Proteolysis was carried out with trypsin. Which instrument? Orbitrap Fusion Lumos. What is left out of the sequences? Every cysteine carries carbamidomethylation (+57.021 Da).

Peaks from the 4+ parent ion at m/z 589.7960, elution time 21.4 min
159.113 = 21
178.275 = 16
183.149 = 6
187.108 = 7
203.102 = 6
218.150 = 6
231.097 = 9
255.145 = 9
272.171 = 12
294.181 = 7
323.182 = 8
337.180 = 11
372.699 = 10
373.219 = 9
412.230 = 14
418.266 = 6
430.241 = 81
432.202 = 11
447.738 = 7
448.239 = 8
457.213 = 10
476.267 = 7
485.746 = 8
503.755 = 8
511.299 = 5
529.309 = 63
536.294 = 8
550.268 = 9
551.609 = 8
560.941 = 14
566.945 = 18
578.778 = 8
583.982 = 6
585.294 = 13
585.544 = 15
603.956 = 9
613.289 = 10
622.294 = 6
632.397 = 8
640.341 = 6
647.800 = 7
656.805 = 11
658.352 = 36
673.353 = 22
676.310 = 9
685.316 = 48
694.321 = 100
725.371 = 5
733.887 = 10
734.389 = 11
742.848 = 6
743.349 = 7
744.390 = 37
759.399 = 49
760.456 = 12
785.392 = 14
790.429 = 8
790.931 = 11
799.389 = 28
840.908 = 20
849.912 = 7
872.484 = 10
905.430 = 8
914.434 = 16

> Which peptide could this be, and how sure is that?
REHLHAPEEGSSGPLTEVGTPR
Posterior probability: 99%

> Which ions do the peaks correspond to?
b3-H2O^2 = 203.102; int(TE) = 231.097; y2-NH3 = 255.145; y2 = 272.171; b5^2 = 337.180; b6^2 = 372.699; y3 = 373.219; y4-H2O = 412.230; y4 = 430.241; y9-H2O^2 = 476.267; b8^2 = 485.746; y5-H2O = 511.299; y5 = 529.309; b4 = 536.294; b9^2 = 550.268; b16^3 = 566.945; b10^2 = 578.778; p-H2O^4 = 585.294; p-NH3^4 = 585.544; b11-H2O^2 = 613.289; b11^2 = 622.294; y6-H2O = 640.341; b12-H2O^2 = 656.805; y6 = 658.352; b5 = 673.353; b13-H2O^2 = 685.316; b13^2 = 694.321; b14^2 = 742.848; b14^2+i = 743.349; b6 = 744.390; y7 = 759.399; b15^2 = 799.389; b16-H2O^2 = 840.908; b16^2 = 849.912; y8 = 872.484; b17-H2O^2 = 905.430; b17^2 = 914.434

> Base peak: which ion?
The ion at m/z 694.321 is b13^2, corresponding to the first 13 residues (REHLHAPEEGSSG), charge 2+.

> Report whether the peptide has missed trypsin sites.
The number of missed sites is 1: after R1.

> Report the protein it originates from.
DNA replication licensing factor MCM3 (MCM3, P24279), residues 849 to 870.